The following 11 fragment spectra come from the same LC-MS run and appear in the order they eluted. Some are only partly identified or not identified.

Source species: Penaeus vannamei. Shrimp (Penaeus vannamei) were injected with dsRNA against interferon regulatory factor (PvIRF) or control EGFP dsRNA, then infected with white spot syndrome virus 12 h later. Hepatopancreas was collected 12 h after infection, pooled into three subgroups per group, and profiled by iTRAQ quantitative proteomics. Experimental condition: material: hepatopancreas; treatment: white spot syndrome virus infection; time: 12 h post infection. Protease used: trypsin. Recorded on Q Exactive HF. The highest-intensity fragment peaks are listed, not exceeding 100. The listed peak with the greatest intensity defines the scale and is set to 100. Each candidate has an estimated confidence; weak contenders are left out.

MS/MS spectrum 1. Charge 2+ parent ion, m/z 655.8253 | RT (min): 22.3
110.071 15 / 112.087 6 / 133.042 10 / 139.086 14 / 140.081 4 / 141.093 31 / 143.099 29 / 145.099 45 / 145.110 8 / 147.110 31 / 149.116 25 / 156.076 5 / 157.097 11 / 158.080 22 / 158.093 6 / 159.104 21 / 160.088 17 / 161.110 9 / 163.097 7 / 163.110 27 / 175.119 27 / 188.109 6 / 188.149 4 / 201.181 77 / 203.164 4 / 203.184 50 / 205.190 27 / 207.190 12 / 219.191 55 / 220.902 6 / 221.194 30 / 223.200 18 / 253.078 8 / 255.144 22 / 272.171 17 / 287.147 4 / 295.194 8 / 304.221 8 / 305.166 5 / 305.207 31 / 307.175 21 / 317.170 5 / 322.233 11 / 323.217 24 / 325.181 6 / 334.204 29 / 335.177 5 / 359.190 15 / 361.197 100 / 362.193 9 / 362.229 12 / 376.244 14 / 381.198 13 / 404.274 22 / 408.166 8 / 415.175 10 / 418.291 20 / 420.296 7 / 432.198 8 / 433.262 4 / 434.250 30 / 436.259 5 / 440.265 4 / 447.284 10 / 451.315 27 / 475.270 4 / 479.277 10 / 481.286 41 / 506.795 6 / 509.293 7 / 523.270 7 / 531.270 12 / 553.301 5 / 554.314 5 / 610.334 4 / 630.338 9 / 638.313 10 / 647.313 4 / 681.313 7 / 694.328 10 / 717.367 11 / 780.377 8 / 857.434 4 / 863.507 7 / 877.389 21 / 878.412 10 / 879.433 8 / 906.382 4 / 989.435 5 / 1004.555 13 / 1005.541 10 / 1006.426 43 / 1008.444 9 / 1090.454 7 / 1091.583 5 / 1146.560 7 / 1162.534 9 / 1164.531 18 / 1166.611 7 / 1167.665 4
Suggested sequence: (+304.21)-EC(+57.02)SVVC(+57.02)PR (90%)
Molecular formula: C46[13C]7H91N16[15N]O17S2
Theoretical neutral mass: 1309.6425 Da
Annotated peaks:
434.250  b1
175.119  y1
255.144  y2-NH3
877.389  y7
272.171  y2
359.190  y6++
531.270  y4
717.367  y6
133.042  imm C(cam)
415.175  y3-NH3
630.338  y5
780.377  b4
432.198  y3
879.433  b5
681.313  b3
158.093  y1-NH3
112.087  imm R-NH3
647.313  precursor-NH3++

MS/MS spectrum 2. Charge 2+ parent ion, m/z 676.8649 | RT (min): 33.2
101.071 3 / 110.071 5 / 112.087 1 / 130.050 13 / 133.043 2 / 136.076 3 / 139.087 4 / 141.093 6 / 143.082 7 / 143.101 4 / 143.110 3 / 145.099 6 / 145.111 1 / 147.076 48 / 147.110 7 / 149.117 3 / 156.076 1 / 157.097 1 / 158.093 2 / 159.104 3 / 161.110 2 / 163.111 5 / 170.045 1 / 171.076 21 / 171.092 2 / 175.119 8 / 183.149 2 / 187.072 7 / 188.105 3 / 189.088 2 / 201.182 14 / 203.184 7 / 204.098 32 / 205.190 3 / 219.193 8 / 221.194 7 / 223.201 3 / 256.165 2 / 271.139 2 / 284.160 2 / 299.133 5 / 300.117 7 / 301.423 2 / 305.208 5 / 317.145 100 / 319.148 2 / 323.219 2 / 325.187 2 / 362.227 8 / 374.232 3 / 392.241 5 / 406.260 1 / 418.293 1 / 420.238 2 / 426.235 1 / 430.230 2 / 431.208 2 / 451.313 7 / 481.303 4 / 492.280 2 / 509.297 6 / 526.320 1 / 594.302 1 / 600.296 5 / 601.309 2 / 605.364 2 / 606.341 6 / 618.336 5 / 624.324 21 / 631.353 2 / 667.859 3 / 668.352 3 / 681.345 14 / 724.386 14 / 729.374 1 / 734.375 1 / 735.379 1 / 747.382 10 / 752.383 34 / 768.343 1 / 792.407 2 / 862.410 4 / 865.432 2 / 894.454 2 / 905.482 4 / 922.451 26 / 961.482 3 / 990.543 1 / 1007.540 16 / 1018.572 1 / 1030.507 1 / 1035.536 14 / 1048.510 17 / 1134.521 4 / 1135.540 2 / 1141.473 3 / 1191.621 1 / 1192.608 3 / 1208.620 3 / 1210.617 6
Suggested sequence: (+304.21)-SVDEGLLC(+57.02)R (90%)
Molecular formula: C49[13C]7H97N16[15N]O19S
Theoretical neutral mass: 1351.7073 Da
Annotated peaks:
747.382  y6
175.119  y1
606.341  b3
618.336  y5
392.241  b1
905.482  b6
862.410  y7
961.482  y8
668.352  precursor-NH3++
667.859  precursor-H2O++
792.407  b5
133.043  imm C(cam)
601.309  y5-NH3
431.208  y3-NH3
158.093  y1-NH3
1018.572  b7
112.087  imm R-NH3
735.379  b4
729.374  y6-H2O

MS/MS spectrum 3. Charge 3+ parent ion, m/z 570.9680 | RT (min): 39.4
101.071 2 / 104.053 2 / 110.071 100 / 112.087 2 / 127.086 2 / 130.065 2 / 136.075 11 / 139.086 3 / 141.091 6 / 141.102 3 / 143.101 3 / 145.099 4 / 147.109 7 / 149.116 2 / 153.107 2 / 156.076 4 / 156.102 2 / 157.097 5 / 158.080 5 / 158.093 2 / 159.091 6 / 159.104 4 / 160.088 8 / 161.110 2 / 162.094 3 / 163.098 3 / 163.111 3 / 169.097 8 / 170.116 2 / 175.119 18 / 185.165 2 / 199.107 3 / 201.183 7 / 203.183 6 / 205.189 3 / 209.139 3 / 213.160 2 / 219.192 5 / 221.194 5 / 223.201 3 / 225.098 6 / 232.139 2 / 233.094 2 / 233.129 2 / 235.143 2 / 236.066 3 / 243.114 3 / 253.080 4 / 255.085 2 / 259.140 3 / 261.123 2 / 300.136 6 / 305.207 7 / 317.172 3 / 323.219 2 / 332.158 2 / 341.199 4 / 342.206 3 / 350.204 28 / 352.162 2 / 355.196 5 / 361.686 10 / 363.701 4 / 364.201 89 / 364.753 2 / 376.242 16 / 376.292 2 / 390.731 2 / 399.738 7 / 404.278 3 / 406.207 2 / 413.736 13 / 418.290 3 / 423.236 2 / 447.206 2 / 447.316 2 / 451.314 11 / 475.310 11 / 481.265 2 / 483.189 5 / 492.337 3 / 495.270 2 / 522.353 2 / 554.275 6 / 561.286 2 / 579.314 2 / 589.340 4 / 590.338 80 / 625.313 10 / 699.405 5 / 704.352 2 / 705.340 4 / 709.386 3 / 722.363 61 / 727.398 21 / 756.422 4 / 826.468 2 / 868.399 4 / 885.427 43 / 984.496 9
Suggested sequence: (+304.21)-AVDHVYPAMFTR (99%)
Molecular formula: C71[13C]7H119N20[15N]O20S
Theoretical neutral mass: 1709.8866 Da
Annotated peaks:
110.071  imm H
364.201  b4++
590.338  b3
722.363  y6
885.427  y7
727.398  b4
175.119  y1
413.736  b5++
136.075  imm Y
475.310  b2
361.686  y6++
625.313  y5
984.496  y8
169.097  int PA
554.275  y4
300.136  int PAM
355.196  b4-H2O++
699.405  a4
868.399  y7-NH3
705.340  y6-NH3
709.386  b4-H2O
141.102  int PA-CO
259.140  y2-NH3
158.093  y1-NH3
423.236  y3
352.162  int VDH
561.286  y9++
447.206  int PAMF
579.314  b8++
406.207  y3-NH3
495.270  b6++
112.087  imm R-NH3
826.468  b5
233.129  int YP-CO
261.123  int YP
332.158  int YPA
704.352  y6-H2O
447.316  a2
104.053  imm M

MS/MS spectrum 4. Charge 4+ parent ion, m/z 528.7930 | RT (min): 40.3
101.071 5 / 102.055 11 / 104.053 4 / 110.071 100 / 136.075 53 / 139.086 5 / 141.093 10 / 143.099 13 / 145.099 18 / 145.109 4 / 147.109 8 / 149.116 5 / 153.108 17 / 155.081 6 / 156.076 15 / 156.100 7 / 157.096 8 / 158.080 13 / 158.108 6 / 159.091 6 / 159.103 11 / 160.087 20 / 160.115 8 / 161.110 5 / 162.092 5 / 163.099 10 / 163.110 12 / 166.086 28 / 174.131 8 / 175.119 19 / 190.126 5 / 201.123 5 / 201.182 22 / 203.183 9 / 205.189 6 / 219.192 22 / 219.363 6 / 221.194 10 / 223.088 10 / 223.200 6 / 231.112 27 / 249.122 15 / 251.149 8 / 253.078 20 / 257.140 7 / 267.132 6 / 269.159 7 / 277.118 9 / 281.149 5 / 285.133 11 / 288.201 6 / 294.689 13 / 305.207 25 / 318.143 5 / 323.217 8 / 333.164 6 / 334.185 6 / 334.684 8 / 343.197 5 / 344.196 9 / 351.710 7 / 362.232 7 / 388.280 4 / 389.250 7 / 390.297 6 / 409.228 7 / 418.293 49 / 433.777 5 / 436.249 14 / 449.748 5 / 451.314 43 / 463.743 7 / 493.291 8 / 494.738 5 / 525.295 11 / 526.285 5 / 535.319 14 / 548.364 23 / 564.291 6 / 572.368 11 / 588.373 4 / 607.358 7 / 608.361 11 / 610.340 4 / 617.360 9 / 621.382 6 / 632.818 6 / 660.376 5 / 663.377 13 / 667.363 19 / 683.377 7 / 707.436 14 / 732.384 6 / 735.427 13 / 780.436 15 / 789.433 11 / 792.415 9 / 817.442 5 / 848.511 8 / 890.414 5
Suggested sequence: (+304.21)-LPGYIHFYN(+0.98)NHK(+304.21) (85%); alternatively (+304.21)-LPGYIHFYNN(+0.98)HK(+304.21) (15%)
Too few site-determining ions to place the modification firmly.
Molecular formula: C86[13C]14H146N24[15N]2O24
Theoretical neutral mass: 2111.1414 Da
Annotated peaks (first sequence):
110.071  imm H
136.075  imm Y
418.293  b1
451.314  y1
707.436  a4
735.427  b4
294.689  y2++
572.368  b3
493.291  b6++
848.511  b5
409.228  y4++
351.710  y3++
564.291  y6++
390.297  a1
632.818  y7++
318.143  int PGY
817.442  y4
343.197  y3-NH3++
588.373  y2

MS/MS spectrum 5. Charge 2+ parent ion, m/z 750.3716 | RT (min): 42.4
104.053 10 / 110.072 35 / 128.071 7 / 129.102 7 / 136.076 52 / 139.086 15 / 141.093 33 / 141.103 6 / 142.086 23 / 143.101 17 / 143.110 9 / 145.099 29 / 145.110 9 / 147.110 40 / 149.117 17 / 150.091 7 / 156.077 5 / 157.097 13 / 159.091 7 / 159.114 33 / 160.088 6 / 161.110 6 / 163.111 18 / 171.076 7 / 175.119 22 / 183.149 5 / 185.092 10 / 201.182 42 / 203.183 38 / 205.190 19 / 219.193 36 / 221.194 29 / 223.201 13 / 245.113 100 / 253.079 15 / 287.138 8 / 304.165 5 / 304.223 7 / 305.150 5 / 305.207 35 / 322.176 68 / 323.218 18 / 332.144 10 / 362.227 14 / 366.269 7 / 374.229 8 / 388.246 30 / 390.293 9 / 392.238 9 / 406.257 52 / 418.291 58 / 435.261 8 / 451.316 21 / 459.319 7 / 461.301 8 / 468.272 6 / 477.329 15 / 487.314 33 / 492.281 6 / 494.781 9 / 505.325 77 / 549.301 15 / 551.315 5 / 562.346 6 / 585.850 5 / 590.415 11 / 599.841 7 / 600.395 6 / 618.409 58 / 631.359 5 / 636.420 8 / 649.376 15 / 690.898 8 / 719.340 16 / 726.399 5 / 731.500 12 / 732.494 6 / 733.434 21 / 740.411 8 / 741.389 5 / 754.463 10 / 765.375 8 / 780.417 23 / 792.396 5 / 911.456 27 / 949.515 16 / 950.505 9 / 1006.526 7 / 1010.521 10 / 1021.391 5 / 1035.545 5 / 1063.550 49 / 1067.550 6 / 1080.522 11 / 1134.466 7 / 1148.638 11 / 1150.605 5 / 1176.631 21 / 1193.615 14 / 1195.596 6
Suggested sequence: (+304.21)-SIGSMMVGTSPE (99%)
Molecular formula: C55[13C]7H106N15[15N]O22S2
Theoretical neutral mass: 1498.7314 Da
Annotated peaks:
245.113  y2
505.325  b2
487.314  b2-H2O
911.456  b6
780.417  b5
477.329  a2
649.376  b4
332.144  y3
104.053  imm M
1010.521  b7
392.238  b1
562.346  b3
1067.550  b8
631.359  b4-H2O

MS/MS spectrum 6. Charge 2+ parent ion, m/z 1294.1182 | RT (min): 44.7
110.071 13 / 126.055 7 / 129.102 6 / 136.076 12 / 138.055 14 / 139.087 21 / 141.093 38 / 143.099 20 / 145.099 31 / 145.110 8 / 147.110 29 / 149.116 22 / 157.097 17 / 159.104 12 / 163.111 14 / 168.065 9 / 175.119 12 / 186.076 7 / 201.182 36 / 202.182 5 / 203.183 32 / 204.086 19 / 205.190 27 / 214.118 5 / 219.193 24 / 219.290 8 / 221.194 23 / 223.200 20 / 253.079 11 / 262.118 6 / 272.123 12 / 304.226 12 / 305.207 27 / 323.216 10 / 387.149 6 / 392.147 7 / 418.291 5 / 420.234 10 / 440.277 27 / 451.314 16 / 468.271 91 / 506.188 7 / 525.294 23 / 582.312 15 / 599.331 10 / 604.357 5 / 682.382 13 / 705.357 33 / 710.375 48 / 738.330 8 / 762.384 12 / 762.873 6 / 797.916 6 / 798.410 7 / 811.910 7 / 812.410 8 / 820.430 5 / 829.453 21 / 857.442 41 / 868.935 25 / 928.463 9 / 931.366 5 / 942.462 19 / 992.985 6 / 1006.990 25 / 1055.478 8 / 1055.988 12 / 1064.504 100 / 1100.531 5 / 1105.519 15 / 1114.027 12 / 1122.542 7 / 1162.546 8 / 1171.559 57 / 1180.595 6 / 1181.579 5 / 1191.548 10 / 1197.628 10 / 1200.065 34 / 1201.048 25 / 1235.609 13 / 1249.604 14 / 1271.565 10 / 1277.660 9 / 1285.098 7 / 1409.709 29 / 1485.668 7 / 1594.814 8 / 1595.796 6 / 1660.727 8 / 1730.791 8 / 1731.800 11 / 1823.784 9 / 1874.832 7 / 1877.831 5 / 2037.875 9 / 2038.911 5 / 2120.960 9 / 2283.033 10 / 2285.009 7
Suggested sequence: (+304.21)-YGGQFPSRPDNVNFEDVDGVA (99%)
Molecular formula: C107[13C]7H167N30[15N]O38
Theoretical neutral mass: 2586.2293 Da
Annotated peaks:
1064.504  y10
468.271  b1
1171.559  b18++
710.375  b4
857.442  b5
1200.065  b19++
705.357  b10++
1409.709  b10
440.277  a1
1006.990  b15++
868.935  b13++
525.294  b2
829.453  a5
942.462  b14++
157.097  int GV
1105.519  b17-NH3++
582.312  b3
1249.604  b20++
682.382  a4
136.076  imm Y
762.384  b11++
1114.027  b17++
272.123  int VDG
1055.988  b16-NH3++
1731.800  y16 M+1
1191.548  b19-NH3++
1197.628  b8
1277.660  b9-NH3
812.410  b12++ M+1
1730.791  y16
1162.546  b18-H2O++
1285.098  precursor-H2O++
811.910  b12++
506.188  int NFED
392.147  int FED
1180.595  b8-NH3
387.149  int DVDG
129.102  int GV-CO
262.118  int NF
214.118  int NV
1877.831  y17

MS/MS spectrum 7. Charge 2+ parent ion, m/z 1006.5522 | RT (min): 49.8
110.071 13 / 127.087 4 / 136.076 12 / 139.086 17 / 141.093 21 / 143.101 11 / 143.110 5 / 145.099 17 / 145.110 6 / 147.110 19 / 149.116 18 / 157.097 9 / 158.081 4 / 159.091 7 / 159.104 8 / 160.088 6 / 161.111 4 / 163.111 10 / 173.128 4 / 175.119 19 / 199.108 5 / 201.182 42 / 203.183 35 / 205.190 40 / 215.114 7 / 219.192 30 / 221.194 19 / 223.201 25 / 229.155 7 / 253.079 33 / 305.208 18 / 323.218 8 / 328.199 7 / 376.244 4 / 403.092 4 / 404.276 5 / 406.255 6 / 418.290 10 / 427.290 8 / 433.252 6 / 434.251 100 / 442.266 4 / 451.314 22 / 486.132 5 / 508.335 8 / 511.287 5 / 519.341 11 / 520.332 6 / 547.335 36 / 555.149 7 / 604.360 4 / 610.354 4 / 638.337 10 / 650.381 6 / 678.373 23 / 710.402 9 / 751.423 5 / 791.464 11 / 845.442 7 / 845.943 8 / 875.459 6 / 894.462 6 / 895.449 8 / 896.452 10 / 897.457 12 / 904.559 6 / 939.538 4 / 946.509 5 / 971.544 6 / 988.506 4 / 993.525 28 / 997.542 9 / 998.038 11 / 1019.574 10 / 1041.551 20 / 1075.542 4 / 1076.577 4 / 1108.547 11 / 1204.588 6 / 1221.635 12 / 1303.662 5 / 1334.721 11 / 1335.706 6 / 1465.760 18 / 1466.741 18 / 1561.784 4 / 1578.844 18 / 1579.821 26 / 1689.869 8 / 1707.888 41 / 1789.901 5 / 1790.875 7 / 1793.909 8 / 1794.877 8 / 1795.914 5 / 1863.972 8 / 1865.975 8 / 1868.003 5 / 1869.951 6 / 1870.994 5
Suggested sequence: (+304.21)-EIMLLDVNSYGK(+304.21) with a sodium ion in place of a proton (+21.982 Da); the site is not settled (90%)
Annotated peaks:
434.251  b1
547.335  b2
678.373  b3
451.314  y1
1041.551  b6
1578.844  y11
1465.760  y10
1221.635  y8
136.076  imm Y
791.464  b4
998.038  precursor-NH3++
519.341  a2
1334.721  y9
1108.547  y7
997.542  precursor-H2O++
508.335  y2
406.255  a1
971.544  y6
904.559  b5
650.381  a3
1561.784  b11

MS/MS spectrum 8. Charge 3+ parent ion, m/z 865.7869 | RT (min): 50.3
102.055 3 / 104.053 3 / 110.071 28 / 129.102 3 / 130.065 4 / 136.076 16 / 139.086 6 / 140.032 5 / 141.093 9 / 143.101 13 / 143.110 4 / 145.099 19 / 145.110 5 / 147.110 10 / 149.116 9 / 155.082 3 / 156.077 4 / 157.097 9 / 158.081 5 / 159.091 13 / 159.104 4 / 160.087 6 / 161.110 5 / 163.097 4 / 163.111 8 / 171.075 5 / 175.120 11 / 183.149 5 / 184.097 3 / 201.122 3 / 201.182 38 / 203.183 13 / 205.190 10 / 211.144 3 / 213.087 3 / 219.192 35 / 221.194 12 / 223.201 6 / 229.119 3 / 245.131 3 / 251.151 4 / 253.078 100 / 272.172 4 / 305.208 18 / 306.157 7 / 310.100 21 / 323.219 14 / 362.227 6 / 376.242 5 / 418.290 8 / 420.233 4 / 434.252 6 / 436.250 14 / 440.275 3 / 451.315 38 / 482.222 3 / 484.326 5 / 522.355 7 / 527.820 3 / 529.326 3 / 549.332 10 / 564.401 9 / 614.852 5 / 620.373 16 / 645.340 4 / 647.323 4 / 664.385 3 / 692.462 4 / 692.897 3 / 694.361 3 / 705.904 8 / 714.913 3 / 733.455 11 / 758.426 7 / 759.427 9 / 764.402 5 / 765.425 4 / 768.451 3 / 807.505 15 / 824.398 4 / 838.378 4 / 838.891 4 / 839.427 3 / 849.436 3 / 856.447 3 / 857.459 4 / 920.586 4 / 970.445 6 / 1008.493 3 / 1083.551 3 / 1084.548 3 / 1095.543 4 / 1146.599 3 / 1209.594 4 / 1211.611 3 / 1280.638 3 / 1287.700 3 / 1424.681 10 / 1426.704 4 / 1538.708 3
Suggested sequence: (+304.21)-MLAISC(+57.02)DNVN(+0.98)DHLGWIK(+304.21) (95%)
Molecular formula: C100[13C]14H183N29[15N]2O33S2
Theoretical neutral mass: 2594.3446 Da
Annotated peaks:
451.315  y1
110.071  imm H
620.373  b3
807.505  y4
436.250  b1
159.091  imm W
733.455  b4
549.332  b2
564.401  y2
838.378  b12++
1095.543  b7
1209.594  b8
920.586  y5
529.326  y6++
1287.700  y8
104.053  imm M
1538.708  b11

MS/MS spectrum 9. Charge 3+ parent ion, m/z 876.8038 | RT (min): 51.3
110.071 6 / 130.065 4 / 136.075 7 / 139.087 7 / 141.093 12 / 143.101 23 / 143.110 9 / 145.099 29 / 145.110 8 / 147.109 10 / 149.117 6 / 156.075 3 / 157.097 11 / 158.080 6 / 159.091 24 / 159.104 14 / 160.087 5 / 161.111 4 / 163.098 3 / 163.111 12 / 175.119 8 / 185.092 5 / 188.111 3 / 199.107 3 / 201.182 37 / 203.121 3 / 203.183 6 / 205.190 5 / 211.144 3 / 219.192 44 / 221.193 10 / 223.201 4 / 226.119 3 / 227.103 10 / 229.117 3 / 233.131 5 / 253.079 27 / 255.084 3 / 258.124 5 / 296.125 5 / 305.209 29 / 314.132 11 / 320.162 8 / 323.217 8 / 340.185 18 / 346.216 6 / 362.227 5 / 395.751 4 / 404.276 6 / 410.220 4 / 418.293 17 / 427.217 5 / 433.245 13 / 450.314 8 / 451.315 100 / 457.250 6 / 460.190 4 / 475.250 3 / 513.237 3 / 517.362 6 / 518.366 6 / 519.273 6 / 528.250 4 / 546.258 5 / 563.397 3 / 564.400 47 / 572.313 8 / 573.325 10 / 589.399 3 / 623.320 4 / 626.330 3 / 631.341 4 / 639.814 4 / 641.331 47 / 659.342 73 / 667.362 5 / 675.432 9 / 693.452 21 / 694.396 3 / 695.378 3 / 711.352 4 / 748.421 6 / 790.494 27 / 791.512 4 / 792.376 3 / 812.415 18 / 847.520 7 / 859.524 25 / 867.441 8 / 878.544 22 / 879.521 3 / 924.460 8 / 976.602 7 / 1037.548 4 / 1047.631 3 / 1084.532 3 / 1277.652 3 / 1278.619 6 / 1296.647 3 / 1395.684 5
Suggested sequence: (+304.21)-M(+15.99)GAIC(+71.04)GLDGSVWAVSPELK(+304.21) (70%)
Annotated peaks:
451.315  y1
564.400  y2
790.494  y4
859.524  y5-H2O
159.091  imm W
693.452  y3
340.185  int PEL
314.132  int SPE
675.432  y3-H2O
867.441  b5
924.460  b6
976.602  y6
1278.619  b10-H2O
427.217  int SPEL
296.125  int SPE-H2O
1395.684  b11
395.751  y4++
1037.548  b7
1047.631  y7
1296.647  b10

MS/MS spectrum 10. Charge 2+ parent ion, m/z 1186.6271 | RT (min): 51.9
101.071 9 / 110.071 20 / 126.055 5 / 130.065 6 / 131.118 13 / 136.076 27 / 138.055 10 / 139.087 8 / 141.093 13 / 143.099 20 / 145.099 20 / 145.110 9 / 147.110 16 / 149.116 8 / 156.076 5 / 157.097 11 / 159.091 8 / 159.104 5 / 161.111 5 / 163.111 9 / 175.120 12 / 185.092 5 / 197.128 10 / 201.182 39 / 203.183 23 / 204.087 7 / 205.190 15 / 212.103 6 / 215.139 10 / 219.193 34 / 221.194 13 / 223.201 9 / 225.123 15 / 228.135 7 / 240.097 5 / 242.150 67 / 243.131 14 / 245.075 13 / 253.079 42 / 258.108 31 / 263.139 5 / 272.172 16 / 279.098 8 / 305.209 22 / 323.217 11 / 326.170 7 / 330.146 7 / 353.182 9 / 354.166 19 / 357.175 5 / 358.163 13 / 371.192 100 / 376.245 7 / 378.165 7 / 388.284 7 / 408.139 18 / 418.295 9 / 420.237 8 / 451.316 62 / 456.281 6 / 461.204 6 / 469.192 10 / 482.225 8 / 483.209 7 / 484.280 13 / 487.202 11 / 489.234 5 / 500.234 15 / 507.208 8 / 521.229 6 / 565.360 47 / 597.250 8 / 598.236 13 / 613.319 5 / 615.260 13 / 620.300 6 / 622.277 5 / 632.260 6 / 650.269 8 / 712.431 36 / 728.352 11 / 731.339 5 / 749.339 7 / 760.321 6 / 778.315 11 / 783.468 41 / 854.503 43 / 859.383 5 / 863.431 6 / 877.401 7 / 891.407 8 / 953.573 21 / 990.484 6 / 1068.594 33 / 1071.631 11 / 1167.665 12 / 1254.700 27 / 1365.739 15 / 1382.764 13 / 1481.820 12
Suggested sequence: IQEIEDYVQSVDVAAFNK(+304.21) (99%)
Molecular formula: C99[13C]7H166N25[15N]O35
Theoretical neutral mass: 2371.2214 Da
Annotated peaks:
371.192  b3
242.150  b2
451.316  y1
565.360  y2
854.503  y5
783.468  y4
712.431  y3
1068.594  y7
258.108  int QE
1254.700  y9
136.076  imm Y
953.573  y6
354.166  b3-NH3
408.139  int EDY
225.123  b2-NH3
500.234  int QEIE
1365.739  y10-NH3
1382.764  y10
484.280  b4
358.163  int IED
245.075  int ED
1167.665  y8
1481.820  y11
487.202  int EIED
728.352  b6
101.071  imm Q
353.182  b3-H2O
279.098  int DY
507.208  int EDYV
891.407  b7
228.135  int VQ
378.165  int DYV
456.281  a4
990.484  b8
613.319  b5
357.175  int DVAA
240.097  int QE-H2O
263.139  int YV

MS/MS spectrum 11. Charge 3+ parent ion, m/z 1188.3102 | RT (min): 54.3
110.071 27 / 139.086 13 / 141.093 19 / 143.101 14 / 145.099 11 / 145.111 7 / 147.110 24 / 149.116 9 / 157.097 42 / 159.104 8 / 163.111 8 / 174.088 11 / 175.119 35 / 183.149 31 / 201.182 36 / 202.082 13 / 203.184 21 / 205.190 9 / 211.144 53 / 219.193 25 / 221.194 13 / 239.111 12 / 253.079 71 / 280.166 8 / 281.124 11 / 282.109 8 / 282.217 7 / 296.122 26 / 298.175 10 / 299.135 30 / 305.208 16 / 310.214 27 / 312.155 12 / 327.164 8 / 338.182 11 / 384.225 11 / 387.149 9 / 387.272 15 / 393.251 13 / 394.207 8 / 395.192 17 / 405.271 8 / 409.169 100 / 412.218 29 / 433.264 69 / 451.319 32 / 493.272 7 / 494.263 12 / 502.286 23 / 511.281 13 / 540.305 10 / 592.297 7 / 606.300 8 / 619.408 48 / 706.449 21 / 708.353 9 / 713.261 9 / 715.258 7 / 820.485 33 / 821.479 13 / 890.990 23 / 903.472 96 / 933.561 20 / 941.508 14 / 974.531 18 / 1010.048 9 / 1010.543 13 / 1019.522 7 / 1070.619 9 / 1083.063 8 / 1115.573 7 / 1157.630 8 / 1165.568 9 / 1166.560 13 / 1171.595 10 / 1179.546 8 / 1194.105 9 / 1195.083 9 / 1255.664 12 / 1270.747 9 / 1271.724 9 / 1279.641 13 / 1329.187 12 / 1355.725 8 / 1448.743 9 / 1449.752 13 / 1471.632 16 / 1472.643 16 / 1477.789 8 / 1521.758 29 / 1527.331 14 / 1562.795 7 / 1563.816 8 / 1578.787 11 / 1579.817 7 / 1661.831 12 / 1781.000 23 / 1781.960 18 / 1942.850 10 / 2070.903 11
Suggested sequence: NSPLVTELSLYDIVHTPGVAADLSHINSPAK(+304.21) (90%)
Molecular formula: C152[13C]7H256N41[15N]O50
Theoretical neutral mass: 3561.8986 Da
Annotated peaks:
619.408  y3
820.485  y5
451.319  y1
299.135  b3
412.218  b4
310.214  y3++
110.071  imm H
890.990  y15++
1781.000  y15
706.449  y4
933.561  y6
1781.960  precursor++
395.192  b4-NH3
941.508  b9
202.082  b2
511.281  b5
1010.543  y17++ M+1
494.263  b5-NH3
281.124  b3-H2O
174.088  a2
338.182  int VHT
384.225  a4
540.305  int PLVTE
298.175  int SPL
1070.619  y7
1270.747  y9
1010.048  y17++
282.109  b3-NH3
394.207  b4-H2O
280.166  int SPL-H2O
493.272  b5-H2O